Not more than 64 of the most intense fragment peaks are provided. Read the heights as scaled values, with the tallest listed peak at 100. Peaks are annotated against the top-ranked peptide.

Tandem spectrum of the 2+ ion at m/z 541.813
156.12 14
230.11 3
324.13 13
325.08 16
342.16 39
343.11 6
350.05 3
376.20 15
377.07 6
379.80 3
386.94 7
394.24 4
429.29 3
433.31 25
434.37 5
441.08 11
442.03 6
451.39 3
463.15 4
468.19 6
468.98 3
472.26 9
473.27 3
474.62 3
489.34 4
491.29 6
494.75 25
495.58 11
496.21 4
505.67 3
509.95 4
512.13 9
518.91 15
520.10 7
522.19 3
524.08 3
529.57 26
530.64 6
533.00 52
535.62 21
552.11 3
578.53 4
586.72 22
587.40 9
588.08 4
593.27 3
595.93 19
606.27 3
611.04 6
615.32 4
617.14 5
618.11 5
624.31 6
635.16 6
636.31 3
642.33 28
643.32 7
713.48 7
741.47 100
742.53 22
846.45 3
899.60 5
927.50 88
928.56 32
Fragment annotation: 741.47 [b5], 927.50 [b6], 533.00 [p-H2O++], 342.16 [y2], 928.56 [b6 M+1], 642.33 [b4], 742.53 [b5 M+1], 325.08 [y2-NH3], 156.12 [y1], 324.13 [y2-H2O], 441.08 [y3], 472.26 [b2], 643.32 [b4 M+1], 713.48 [a5], 624.31 [b4-H2O], 593.27 [y5-H2O], 473.27 [b2 M+1]
Candidate: [+229.1629]-IEGIVWH 50%; or [+229.1629]-LEGIVWH 50%
Mass alone cannot separate the I and L versions.
Observed mass: 1081.611 Da

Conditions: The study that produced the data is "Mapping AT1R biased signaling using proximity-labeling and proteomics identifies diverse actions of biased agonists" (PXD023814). The sample analysed here came from Homo sapiens. Recorded for this sample: material: cells (streptavidin-enriched proximity-labeled proteins); genotype: doxycycline-inducible AT1R-APEX overexpression; extract: biotin-streptavidin enrichment; method: TMT multiplexed labeling, Orbitrap. Digestion protease: trypsin. The experiment used CID for fragmentation. Expect fragment mass errors of up to 0.5 m/z.